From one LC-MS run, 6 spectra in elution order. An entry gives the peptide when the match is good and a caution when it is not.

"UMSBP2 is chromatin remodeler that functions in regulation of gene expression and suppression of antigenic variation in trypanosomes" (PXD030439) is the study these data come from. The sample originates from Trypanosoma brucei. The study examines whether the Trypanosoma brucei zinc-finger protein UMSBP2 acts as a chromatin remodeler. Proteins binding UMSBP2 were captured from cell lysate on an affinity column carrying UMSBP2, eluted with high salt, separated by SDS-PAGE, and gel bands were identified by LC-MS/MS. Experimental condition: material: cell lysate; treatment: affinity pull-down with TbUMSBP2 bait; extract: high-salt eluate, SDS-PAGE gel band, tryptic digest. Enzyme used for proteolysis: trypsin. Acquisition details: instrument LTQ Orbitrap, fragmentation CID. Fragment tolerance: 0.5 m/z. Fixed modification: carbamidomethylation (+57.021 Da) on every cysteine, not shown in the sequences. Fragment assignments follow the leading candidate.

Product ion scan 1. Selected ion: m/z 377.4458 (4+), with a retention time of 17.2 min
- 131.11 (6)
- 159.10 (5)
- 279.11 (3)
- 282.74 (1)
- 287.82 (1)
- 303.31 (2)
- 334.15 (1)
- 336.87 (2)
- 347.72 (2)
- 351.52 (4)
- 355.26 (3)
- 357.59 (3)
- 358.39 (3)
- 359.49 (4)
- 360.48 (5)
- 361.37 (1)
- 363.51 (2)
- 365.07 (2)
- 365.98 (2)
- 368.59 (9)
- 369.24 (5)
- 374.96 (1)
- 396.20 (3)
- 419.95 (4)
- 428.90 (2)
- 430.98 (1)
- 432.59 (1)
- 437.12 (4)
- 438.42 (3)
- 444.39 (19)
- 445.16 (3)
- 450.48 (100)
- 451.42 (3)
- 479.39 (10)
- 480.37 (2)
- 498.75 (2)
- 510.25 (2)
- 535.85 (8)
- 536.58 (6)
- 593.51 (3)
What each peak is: 450.48 y_12^3+, 444.39 y_12-18^3+, 479.39 y_9^2+, 535.85 y_10^2+, 131.11 a_2, 159.10 b_2, 437.12 b_4, 593.51 y_11^2+
Top hit: SAYDLTQHSGATKK
Estimated confidence: fairly confident, 90%
Elemental formula: C64H103N19O23

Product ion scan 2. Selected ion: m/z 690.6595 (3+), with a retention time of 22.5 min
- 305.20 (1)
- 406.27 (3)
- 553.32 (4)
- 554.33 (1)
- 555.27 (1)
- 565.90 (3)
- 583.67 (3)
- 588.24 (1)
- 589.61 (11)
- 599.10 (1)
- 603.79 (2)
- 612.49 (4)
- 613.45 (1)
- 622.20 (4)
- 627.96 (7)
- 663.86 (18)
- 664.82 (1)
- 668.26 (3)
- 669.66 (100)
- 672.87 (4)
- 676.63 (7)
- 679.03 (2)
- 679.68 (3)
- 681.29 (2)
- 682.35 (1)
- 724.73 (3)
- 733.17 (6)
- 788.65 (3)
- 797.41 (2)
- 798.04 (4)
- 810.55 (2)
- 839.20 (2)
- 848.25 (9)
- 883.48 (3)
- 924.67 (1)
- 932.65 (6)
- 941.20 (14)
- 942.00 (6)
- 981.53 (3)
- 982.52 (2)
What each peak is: 941.20 y_17^2+, 589.61 y_16^3+, 848.25 y_15^2+, 676.63 y_12^2+, 733.17 y_13^2+, 612.49 y_11^2+, 553.32 y_5, 883.48 y_16^2+, 981.53 y_9, 406.27 y_4, 982.52 y_9 isotope, 554.33 y_5 isotope
Top hit: [Acetyl]-M[Oxidation]DATELKNKGNQEFSSGR
Estimated confidence: confident, 99%
Elemental formula: C84H136N26O33S

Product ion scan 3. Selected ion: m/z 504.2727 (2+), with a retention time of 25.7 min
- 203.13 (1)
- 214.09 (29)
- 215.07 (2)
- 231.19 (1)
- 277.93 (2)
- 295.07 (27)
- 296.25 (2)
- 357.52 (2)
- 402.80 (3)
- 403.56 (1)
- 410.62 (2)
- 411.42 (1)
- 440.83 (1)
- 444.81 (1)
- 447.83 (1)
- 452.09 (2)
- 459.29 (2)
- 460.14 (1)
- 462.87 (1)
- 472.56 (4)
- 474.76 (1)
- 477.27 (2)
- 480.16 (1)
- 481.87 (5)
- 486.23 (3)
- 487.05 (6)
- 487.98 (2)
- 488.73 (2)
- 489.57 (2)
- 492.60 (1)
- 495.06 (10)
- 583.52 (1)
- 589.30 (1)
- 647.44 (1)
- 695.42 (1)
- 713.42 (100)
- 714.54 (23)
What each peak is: 713.42 y_6, 295.07 b_2, 714.54 y_6 isotope, 495.06 precursor-18^2+, 357.52 y_6^2+
Top hit: FM[Oxidation]PQTLVR
Estimated confidence: leaning, 80%
Other possibilities: something else (doubtful, 20%)

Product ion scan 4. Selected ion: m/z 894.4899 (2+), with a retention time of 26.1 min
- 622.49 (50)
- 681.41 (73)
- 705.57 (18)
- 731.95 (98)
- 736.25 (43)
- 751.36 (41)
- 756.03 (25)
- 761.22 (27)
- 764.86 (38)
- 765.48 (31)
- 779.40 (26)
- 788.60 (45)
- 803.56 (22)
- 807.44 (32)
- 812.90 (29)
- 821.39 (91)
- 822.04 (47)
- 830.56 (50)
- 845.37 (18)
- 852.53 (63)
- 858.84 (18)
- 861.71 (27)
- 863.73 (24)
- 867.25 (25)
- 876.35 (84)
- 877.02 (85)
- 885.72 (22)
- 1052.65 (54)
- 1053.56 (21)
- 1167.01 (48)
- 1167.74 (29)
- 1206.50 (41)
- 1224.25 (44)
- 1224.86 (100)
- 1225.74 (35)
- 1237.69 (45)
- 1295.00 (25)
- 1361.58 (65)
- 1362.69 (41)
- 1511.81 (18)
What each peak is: 1224.86 y_12, 731.95 y_14^2+, 681.41 y_13^2+, 1361.58 y_13, 852.53 y_8, 1052.65 y_10, 622.49 y_6, 1237.69 b_12, 788.60 y_15^2+, 736.25 b_7, 1362.69 y_13 isotope, 751.36 y_7, 1225.74 y_12 isotope, 1167.74 y_11, 885.72 precursor-18^2+, 1053.56 y_10 isotope, 845.37 y_16^2+
Top hit: VLLTHGDSITEAGPHLK
Estimated confidence: confident, 99%
Elemental formula: C79H130N22O25

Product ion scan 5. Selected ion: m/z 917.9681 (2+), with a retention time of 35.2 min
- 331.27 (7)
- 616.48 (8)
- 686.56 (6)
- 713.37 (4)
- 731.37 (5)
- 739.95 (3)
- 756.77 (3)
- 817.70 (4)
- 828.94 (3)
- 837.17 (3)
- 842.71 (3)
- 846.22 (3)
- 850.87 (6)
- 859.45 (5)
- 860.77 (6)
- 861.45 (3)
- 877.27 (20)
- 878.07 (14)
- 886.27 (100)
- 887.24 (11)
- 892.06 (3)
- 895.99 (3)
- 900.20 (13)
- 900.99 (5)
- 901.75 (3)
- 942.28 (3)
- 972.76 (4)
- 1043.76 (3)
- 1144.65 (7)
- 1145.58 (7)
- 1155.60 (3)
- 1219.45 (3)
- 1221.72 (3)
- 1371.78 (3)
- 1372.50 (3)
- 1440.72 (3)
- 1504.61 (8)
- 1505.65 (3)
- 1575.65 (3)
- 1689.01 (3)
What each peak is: 616.48 y_6, 1504.61 b_14, 1144.65 y_11, 1145.58 y_11 isotope, 859.45 y_8, 731.37 y_7, 817.70 y_15^2+, 972.76 y_9, 713.37 y_7-18, 1043.76 y_10, 1505.65 b_14 isotope, 846.22 b_8-17, 1219.45 b_11, 1689.01 b_16, 1575.65 b_15
Top hit: NSM[Oxidation]DNITALKDVADALK
Estimated confidence: confident, 99%
Elemental formula: C76H131N21O29S

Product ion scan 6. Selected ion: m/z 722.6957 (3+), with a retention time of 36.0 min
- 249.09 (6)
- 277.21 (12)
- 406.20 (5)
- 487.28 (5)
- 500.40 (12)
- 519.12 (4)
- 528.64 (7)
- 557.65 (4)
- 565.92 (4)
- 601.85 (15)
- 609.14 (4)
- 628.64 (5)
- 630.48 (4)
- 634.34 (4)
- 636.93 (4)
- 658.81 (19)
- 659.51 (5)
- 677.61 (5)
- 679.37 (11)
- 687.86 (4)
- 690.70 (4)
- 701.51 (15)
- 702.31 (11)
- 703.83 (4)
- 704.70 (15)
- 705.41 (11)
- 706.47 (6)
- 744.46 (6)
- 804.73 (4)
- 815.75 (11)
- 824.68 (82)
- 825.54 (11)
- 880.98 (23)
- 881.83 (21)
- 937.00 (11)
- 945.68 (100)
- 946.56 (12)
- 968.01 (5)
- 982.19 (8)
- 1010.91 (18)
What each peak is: 945.68 y_16^2+, 824.68 y_14^2+, 880.98 y_15^2+, 658.81 y_11^2+, 601.85 y_10^2+, 277.21 b_2, 500.40 y_4, 679.37 b_5, 528.64 y_9^2+, 744.46 y_13^2+, 406.20 b_3, 634.34 b_10^2+
Top hit: FEELCGDLFRGTLQPVER
Estimated confidence: confident, 99%
Elemental formula: C95H148N26O30S